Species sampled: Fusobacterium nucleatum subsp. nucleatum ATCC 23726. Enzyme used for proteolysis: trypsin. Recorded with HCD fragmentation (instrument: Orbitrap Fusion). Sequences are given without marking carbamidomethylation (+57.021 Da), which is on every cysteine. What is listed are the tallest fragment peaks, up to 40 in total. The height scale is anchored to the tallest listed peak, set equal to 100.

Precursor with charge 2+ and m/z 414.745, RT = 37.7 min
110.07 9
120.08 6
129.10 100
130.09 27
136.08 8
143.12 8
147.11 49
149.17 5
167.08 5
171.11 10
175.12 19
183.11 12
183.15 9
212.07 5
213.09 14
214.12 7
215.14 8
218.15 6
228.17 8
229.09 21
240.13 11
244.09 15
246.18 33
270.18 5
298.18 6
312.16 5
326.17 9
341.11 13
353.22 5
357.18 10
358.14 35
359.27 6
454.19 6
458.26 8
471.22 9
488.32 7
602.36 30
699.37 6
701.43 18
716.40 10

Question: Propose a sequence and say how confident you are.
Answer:
1. EKLPDVK	good, 95%

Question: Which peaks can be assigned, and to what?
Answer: 147.11 [y1], 246.18 [y2], 458.26 [y4], 129.10 [y1-H2O], 130.09 [y1-NH3], 228.17 [y2-H2O], 240.13 [b2-H2O], 353.22 [b3-H2O], 312.16 [internal-PDV], 326.17 [internal-LPD]

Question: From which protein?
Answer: RNA helicase (HMPREF0397_1226, D5RDE1), residues 372 to 378.